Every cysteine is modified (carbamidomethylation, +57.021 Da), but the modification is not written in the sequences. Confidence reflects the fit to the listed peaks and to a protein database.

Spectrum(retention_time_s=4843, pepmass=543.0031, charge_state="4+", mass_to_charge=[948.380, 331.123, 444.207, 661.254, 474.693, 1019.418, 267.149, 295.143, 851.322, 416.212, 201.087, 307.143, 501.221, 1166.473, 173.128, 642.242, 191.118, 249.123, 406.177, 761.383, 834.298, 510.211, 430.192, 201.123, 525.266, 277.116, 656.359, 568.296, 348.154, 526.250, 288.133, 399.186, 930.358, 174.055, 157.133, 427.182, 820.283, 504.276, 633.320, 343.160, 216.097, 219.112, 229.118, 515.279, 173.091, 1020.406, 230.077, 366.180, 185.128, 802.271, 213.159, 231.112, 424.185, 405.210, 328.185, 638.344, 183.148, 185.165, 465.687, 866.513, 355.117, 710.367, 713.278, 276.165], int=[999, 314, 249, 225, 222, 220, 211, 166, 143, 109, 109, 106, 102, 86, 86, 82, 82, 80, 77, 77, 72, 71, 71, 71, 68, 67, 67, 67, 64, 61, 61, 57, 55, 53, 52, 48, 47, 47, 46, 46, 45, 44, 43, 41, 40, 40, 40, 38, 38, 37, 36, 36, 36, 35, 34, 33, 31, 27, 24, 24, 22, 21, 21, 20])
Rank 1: TNDIVLAEFFAPW(+3.99)CGHCK
Reliability: highly likely
Elemental formula: C97H141N25O28S2; Intensity explained: 85%; From protein: Protein disulfide-isomerase (SMACR_00384, A0A8S8ZR77); Protein's organism: Sordaria macrospora; Precursor neutral mass: 2167.983 Da
Matched peaks: int LA-28 = 157.13, int AE-28 = 173.09, int LA = 185.13, int IV-28 = 185.17, int FA-28 = 191.12, int AE = 201.09, int DI-28 = 201.12, int IV = 213.16, b_2 = 216.10, int FA = 219.11, int DI = 229.12, int ND = 230.08, int EF-28 = 249.12, int FF-28 = 267.15, int EF = 277.12, int PW(+3.99) = 288.13, int FF = 295.14, y_2 = 307.14, int DIV = 328.19, b_3 = 331.12, int NDI = 343.16, int AEF = 348.15, int CGH = 355.12, int FFA = 366.18, int EFF-18 = 406.18, a_4 = 416.21, int EFF = 424.19, b_4-17 = 427.18, b_4 = 444.21, y_7^2 = 474.69, y_4 = 501.22, y_8^2 = 510.21, b_5-18 = 525.27, b_5-17 = 526.25, b_6-18 = 638.34, int PW(+3.99)CGH = 642.24, b_6 = 656.36, y_5 = 661.25, b_7-17 = 710.37, int PW(+3.99)CGHC = 802.27, y_6-17 = 834.30, y_6 = 851.32, y_7 = 948.38, y_8 = 1019.42, y_9 = 1166.47

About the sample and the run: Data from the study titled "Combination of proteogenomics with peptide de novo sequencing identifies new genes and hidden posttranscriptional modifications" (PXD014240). Sample source (organism): Sordaria macrospora. Recorded for this sample: strain: R19027 (wild type); genotype: wild type; genome: PRJNA391581; material: mycelium; time: 7 days; medium: BMM liquid medium; method: trypsin digestion, pH 8. The protein sample was treated with trypsin for digestion.